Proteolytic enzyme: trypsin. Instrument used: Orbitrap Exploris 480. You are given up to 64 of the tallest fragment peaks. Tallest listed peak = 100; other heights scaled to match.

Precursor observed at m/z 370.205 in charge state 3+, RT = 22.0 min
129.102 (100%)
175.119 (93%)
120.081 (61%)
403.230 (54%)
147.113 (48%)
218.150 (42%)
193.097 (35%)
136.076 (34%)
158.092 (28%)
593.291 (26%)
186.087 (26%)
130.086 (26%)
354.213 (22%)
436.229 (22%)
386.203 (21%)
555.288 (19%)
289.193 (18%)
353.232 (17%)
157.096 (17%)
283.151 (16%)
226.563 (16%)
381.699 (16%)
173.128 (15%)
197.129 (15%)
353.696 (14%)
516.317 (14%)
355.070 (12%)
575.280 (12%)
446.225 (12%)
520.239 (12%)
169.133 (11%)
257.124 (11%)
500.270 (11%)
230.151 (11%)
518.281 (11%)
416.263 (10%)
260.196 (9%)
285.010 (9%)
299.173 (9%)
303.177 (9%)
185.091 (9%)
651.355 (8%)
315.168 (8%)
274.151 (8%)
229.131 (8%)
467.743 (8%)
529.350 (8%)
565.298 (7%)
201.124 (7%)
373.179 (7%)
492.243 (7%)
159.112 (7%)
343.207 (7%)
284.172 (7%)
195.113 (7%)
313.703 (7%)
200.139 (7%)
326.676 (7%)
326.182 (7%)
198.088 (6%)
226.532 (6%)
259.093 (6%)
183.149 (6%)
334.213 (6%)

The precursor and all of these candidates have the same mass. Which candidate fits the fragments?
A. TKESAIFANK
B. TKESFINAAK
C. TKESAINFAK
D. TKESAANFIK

B, i.e. TKESFINAAK.

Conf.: confident
Marked peaks:
  120.08 Imm-F
  129.10 y1-H2O
  130.09 y1-NH3
  147.11 y1
  200.14 y2-H2O
  201.12 y2-NH3
  218.15 y2
  230.15 b2
  257.12 internal NAA
  299.17 internal INA
  353.70 b6++
  386.20 y4-NH3
  403.23 y4
  446.23 b4
  492.24 internal KESF
  516.32 y5
  565.30 a5
  575.28 b5-H2O
  593.29 b5